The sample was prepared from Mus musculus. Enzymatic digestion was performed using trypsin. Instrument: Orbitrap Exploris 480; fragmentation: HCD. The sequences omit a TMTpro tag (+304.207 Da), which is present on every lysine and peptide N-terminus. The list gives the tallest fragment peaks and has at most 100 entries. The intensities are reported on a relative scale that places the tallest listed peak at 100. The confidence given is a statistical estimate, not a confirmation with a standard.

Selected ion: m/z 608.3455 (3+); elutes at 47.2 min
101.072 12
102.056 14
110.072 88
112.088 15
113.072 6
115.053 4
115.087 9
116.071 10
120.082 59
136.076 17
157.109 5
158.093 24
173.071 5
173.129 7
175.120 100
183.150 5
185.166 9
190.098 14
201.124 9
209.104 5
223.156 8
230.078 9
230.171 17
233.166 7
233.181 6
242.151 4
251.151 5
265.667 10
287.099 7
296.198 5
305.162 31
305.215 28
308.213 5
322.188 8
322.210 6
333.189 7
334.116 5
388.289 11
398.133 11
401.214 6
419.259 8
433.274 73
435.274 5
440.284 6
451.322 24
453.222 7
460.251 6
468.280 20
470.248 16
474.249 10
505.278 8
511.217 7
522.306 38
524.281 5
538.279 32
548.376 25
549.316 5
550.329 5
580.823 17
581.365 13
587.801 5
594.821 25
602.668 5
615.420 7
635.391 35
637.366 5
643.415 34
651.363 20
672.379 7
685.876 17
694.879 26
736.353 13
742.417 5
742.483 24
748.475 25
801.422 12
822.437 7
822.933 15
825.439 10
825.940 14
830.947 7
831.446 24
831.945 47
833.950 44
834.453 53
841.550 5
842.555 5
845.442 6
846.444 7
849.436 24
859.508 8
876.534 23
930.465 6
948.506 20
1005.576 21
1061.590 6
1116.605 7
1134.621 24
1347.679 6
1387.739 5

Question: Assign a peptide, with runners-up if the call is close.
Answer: NNREEQIISLFR (0.99)

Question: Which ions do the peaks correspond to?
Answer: 175.120: y1, 322.188: y2, 435.274: y3, 522.306: y4, 635.391: y5, 748.475: y6, 876.534: y7, 1005.576: y8, 1134.621: y9, 419.259: b1, 474.249: b5(2+), 538.279: b6(2+), 594.821: b7(2+), 651.363: b8(2+), 694.879: b9(2+), 157.109: y1-H2O, 158.093: y1-NH3, 305.162: y2-NH3, 505.278: y4-NH3, 859.508: y7-NH3, 1116.605: y9-H2O, 1387.739: y11-NH3, 672.379: b3-NH3, 801.422: b4-NH3, 401.214: b4-NH3(2+), 930.465: b5-NH3, 685.876: b9-H2O(2+), 742.417: b10-H2O(2+), 602.668: precursor-NH3(3+), 101.072: imm(Q), 102.056: imm(E), 112.088: imm(R-NH3), 120.082: imm(F), 305.215: tag ion